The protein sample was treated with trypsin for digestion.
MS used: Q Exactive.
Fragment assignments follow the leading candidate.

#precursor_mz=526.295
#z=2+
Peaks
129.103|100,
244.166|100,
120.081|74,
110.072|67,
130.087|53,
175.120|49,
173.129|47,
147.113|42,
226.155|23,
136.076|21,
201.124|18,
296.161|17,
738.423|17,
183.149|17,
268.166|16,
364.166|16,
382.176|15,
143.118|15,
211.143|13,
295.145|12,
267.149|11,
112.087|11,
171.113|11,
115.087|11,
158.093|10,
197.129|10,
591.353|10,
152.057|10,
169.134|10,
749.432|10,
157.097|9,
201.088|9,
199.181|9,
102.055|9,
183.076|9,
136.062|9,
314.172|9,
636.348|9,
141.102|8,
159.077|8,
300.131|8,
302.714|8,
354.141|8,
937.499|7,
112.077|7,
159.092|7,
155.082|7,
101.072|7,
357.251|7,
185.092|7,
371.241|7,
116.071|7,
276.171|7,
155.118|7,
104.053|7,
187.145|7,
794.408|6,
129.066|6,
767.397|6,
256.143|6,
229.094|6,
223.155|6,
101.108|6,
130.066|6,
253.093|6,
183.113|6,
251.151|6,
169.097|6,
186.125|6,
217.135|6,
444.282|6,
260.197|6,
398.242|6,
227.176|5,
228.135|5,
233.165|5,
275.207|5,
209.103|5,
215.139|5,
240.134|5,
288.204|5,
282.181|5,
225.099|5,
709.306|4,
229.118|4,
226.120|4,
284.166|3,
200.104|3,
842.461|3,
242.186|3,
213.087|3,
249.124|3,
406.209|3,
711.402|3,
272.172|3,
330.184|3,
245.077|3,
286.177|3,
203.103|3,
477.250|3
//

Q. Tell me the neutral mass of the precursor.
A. First m/z − 1.00728, then × 2: 1050.575 Da.

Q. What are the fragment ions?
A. y1+ at 147.113, y2+ at 244.166, y3+ at 357.251, y4+ at 444.282, y5+ at 591.353, y6+ at 738.423, b2+ at 201.088, b3+ at 314.172, y1-H2O+ at 129.103, y1-NH3+ at 130.087, y2-H2O+ at 226.155, b2-H2O+ at 183.076, b3-H2O+ at 296.161, a3+ at 286.177, internal-FFS-H2O at 364.166, internal-FFS at 382.176, Imm-K at 101.108, Imm-F at 120.081

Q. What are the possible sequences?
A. [Acetyl]-ASIFFSLPK
Confidence: very strong

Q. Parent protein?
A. Elongation of fatty acids protein (NCU08976, Q7S2Z3), residues 2 to 10.

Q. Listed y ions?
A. y1, y2, y3, y4, y5 and y6.

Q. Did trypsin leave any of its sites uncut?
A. No.